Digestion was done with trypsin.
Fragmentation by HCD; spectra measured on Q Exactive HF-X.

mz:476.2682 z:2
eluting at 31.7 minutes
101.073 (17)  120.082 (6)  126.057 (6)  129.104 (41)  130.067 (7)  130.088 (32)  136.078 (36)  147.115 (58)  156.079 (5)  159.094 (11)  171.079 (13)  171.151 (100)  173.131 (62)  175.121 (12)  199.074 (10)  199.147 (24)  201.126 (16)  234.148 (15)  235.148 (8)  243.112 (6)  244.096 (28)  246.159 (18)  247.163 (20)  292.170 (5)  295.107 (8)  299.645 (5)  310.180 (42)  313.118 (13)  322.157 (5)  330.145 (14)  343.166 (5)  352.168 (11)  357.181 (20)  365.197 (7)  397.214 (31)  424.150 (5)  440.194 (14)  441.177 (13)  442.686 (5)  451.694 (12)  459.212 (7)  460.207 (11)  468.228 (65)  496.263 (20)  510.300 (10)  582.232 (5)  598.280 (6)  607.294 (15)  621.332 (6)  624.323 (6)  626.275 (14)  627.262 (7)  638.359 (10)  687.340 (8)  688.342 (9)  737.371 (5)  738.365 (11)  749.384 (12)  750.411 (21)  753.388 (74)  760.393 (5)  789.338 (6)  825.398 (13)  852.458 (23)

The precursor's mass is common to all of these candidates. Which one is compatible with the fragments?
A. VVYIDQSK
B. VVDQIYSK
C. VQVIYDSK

Best fit: B
How many b and y ions match? 5 for A, 8 for B and 3 for C.

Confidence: 0.99
Peak identities:
171.151,a2+
753.388,y6+
147.115,y1+
129.104,y1-H2O+
136.078,immonium Y
130.088,y1-NH3+
397.214,y3+
199.147,b2+
852.458,y7+
357.181,int DQI
101.073,immonium Q
234.148,y2+
638.359,y5+
510.300,y4+
621.332,y5-NH3+
343.166,int VDQ